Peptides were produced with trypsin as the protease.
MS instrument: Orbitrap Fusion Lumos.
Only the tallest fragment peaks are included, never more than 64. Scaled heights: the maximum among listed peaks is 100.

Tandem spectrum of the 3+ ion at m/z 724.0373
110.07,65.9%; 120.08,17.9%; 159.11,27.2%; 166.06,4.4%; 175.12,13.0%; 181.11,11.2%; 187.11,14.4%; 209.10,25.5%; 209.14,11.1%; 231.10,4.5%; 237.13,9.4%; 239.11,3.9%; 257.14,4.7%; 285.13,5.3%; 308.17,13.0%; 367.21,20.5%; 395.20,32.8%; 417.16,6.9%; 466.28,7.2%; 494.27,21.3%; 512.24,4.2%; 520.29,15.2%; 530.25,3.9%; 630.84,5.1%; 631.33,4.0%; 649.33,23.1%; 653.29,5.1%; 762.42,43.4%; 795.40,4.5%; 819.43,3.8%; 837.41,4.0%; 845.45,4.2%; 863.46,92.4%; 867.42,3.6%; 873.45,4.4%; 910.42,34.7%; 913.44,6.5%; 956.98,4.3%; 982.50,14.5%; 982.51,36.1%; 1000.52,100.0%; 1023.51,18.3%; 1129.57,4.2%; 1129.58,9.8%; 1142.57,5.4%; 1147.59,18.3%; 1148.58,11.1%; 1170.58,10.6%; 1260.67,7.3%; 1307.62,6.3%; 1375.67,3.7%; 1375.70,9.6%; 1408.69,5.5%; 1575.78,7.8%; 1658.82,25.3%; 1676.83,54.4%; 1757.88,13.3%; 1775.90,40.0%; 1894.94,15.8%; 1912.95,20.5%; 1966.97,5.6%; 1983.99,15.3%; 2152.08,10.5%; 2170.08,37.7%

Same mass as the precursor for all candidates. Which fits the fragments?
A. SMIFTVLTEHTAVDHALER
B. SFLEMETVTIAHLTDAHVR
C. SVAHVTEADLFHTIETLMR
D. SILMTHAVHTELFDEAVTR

(C)

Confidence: very strong
Fragment assignments: 175.12 y1 | 520.29 y4 | 649.33 y5 | 762.42 y6 | 863.46 y7 | 1000.52 y8 | 1147.59 y9 | 1260.67 y10 | 630.84 y10++ | 1375.70 y11 | 1575.78 y13 | 1676.83 y14 | 1775.90 y15 | 1912.95 y16 | 956.98 y16++ | 1983.99 y17 | 187.11 b2 | 395.20 b4 | 494.27 b5 | 795.40 b8 | 910.42 b9 | 1023.51 b10 | 1170.58 b11 | 1408.69 b13 | 845.45 y7-H2O | 982.51 y8-H2O | 1129.58 y9-H2O | 1658.82 y14-H2O | 1757.88 y15-H2O | 1894.94 y16-H2O | 1966.97 y17-NH3 | 867.42 b16-H2O++ | 159.11 a2 | 367.21 a4 | 466.28 a5 | 1142.57 a11 | 2170.08 p | 181.11 AH-CO internal | 209.10 AH internal | 209.14 HV-CO internal | 231.10 TE internal | 237.13 HV internal | 239.11 HT internal | 257.14 FH-CO internal | 285.13 FH internal | 308.17 VAH internal | 417.16 TEAD internal | 110.07 immonium H | 120.08 immonium F